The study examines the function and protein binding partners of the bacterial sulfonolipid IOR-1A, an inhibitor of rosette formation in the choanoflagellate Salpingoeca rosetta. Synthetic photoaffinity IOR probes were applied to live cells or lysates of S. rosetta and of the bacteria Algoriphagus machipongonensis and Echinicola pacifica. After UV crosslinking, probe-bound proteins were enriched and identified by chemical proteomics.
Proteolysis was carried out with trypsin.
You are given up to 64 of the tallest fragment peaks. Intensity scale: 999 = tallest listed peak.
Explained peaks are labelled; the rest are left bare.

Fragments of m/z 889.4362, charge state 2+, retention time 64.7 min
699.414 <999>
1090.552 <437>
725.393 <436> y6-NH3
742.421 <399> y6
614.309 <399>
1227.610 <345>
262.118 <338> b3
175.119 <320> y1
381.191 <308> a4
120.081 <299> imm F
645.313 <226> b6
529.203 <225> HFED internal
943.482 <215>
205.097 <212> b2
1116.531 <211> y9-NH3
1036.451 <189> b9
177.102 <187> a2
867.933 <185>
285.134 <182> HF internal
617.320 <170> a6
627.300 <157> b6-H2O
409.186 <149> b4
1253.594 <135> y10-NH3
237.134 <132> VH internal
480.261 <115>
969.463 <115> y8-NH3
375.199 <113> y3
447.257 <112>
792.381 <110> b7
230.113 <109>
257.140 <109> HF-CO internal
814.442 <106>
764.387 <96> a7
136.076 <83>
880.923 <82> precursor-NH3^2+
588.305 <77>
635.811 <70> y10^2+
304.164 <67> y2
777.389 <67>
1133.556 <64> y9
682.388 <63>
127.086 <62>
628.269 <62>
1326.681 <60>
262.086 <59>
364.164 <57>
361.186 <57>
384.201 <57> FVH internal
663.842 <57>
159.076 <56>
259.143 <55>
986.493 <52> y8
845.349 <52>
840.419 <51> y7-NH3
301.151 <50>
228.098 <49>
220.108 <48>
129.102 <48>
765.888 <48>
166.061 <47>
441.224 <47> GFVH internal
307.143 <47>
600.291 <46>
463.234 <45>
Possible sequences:
  GFGFVHFEDPK[Carbamyl]VAER 85%
  something else 15%
Modified residues: carbamylation on K11; Calculated monoisotopic mass: 1776.8584 Da; Matched intensity: 55%; Bonds covered: 10 of 14; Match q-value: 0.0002; Precursor neutral mass: 1776.858 Da; Stretches of unproven order: G1-F2, E8-D9, P10-V12